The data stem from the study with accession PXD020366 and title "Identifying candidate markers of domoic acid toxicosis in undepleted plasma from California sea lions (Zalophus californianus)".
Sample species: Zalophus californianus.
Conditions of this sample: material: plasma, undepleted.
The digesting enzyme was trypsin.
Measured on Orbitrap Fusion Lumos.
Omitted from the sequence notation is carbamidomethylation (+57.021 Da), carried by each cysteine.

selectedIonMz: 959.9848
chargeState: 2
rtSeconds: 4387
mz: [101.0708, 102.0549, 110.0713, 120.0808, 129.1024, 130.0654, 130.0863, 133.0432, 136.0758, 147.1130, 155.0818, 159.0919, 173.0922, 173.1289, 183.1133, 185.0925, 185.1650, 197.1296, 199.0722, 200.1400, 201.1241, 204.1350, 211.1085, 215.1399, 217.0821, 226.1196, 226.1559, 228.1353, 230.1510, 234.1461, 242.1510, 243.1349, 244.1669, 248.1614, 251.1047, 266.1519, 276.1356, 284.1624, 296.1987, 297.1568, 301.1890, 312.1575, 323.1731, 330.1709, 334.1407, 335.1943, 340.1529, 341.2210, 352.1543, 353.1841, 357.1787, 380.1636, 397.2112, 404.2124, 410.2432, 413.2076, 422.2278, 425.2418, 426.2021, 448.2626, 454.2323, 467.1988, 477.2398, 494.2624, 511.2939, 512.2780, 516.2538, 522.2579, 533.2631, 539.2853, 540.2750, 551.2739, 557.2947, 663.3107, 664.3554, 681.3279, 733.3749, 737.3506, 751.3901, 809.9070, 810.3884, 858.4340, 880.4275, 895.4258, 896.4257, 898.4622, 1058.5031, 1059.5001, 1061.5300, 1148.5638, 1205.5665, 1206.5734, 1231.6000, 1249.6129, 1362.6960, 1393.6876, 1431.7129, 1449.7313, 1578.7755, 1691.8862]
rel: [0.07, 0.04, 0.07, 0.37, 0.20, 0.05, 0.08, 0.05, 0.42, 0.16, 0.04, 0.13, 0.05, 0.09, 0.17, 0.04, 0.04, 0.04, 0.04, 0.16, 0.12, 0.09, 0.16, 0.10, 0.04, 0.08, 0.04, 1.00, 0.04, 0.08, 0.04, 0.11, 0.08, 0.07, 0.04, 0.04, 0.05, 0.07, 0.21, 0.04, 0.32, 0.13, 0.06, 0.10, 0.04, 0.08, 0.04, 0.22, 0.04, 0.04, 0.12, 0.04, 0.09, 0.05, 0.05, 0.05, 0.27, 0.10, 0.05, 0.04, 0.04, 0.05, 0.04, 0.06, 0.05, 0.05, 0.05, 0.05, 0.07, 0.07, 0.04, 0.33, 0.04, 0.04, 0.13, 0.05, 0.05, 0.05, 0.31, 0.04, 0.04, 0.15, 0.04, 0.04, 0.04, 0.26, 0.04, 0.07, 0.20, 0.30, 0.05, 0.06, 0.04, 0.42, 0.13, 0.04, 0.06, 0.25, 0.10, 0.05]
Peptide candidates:
1. LNLESLTSYFSIESSTK - 99%
Modifications: none | Molecular formula: C85H135N19O31 | Error: -1.1 ppm | Share of listed intensity explained: 70% | Measured neutral mass: 1917.955 Da | Order taken from the database: L1-N2
Fragment ions: 102.0549 is E immonium; 120.0808 is F immonium; 129.1024 is y1-H2O; 130.0863 is y1-NH3; 136.0758 is Y immonium; 147.1130 is y1; 173.1289 is int. SL-CO; 183.1133 is int. SL-H2O; 197.1296 is int. LT-H2O; 199.0722 is int. ES-H2O; 200.1400 is a2; 201.1241 is int. SL; 211.1085 is b2-NH3; 215.1399 is int. LT; 217.0821 is int. ES; 228.1353 is b2; 230.1510 is y2-H2O; 243.1349 is int. LE; 248.1614 is y2; 251.1047 is int. SY; 312.1575 is int. LES-H2O; 330.1709 is int. LES; 334.1407 is int. TSY-H2O; 335.1943 is y3; 341.2210 is b3; 352.1543 is int. TSY; 357.1787 is int. NLE; 404.2124 is y4-H2O; 422.2278 is y4; 477.2398 is int. FSIE; 522.2579 is y9-H2O++; 533.2631 is y5-H2O; 539.2853 is b5-H2O; 540.2750 is b5-NH3; 551.2739 is y5; 557.2947 is b5; 664.3554 is y6; 733.3749 is y7-H2O; 751.3901 is y7; 880.4275 is y8-H2O; 898.4622 is y8; 1061.5300 is y9; 1148.5638 is y10; 1231.6000 is y11-H2O; 1249.6129 is y11; 1362.6960 is y12; 1431.7129 is y13-H2O; 1449.7313 is y13; 1578.7755 is y14; 1691.8862 is y15